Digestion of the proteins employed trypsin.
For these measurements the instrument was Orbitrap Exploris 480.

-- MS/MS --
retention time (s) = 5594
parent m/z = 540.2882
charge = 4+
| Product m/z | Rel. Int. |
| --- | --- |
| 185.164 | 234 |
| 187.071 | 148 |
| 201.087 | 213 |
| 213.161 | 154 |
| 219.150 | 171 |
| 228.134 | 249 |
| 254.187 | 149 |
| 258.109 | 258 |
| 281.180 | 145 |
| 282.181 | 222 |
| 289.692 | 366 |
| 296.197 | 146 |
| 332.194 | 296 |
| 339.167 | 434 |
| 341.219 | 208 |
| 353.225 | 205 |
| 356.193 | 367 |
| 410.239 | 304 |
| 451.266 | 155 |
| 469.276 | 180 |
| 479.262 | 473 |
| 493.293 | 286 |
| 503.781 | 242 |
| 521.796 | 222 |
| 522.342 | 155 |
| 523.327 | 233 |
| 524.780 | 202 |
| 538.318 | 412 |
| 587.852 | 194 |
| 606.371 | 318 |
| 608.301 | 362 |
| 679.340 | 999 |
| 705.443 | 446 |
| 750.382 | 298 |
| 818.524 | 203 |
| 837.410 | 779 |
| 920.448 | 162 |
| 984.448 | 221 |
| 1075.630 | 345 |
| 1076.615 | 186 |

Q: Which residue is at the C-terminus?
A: Lysine, symbol K.

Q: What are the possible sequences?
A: KHNIIVLAEGVM(ox)SAAEFGQK
Confidence: 99%

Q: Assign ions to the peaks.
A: 185.164 internal-IV-28; 187.071 internal-EG; 201.087 internal-AE; 213.161 internal-IV; 228.134 internal-NI; 258.109 internal-AEG; 332.194 y3; 341.219 internal-NII; 353.225 b6(2+); 479.262 y4; 493.293 b4; 538.318 b10(2+); 587.852 b11(2+); 606.371 b5; 608.301 y5; 679.340 y6; 705.443 b6; 750.382 y7; 818.524 b7; 837.410 y8; 920.448 y9-64; 984.448 y9; 1075.630 b10

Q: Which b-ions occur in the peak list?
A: b4, b5, b6, b7, b10 and b11.

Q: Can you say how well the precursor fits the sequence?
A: The mass error is -0.7 ppm, as the calculated m/z is 540.2886.

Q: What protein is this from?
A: ATP-dependent 6-phosphofructokinase (pfkA, Q04L24), residues 214 to 233.